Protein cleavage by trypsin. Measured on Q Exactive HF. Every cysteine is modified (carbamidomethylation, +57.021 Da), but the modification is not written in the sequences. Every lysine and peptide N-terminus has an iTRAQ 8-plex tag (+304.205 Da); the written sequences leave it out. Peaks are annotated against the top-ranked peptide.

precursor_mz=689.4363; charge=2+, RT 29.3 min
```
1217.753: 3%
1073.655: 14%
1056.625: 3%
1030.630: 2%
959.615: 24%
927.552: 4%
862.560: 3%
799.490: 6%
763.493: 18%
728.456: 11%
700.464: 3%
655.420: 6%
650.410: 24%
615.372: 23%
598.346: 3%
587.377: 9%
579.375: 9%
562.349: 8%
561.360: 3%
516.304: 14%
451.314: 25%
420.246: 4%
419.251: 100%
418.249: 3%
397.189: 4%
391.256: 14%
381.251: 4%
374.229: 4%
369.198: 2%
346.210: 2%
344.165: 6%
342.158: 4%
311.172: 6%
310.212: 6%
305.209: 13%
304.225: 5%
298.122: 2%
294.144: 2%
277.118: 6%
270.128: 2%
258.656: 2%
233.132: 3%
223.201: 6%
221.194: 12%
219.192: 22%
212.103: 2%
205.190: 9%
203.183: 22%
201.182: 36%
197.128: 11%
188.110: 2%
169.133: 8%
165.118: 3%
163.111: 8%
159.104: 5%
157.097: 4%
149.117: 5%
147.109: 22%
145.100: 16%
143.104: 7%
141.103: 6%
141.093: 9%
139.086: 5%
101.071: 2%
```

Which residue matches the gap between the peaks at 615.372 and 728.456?
A difference of 113.084 is observed; it matches leucine or isoleucine (L/I), residue mass 113.084.

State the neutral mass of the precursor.
1376.858 Da, which is the difference m/z − 1.00728 multiplied by 2.

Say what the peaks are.
y1+ (451.314); y2+ (579.375); y3+ (650.410); y4+ (763.493); y5+ (862.560); y6+ (959.615); b1+ (419.251); b2+ (516.304); b3+ (615.372); b4+ (728.456); b5+ (799.490); b6+ (927.552); y2-H2O+ (561.360); y2-NH3+ (562.349); b3-NH3+ (598.346); a1+ (391.256); a3+ (587.377); a4+ (700.464); PV-CO internal (169.133); PV internal (197.128); PVI internal (310.212); imm(Q) (101.071); cleaved tag (305.209)

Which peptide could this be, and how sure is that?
{"NPVIAQK": "99%"}

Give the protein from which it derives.
Stress-induced-phosphoprotein 1 (STIP1, A0A452E5N4), residues 524 to 530; the same sequence is also encoded elsewhere (other genes: 2).

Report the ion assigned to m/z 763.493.
You are looking at y4+ at m/z 763.493, which corresponds to the last 4 residues (IAQK), charge 1+.

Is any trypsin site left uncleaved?
Missed cleavages: none.

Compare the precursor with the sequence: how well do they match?
Theory gives m/z 689.4373; the error is then -1.5 ppm.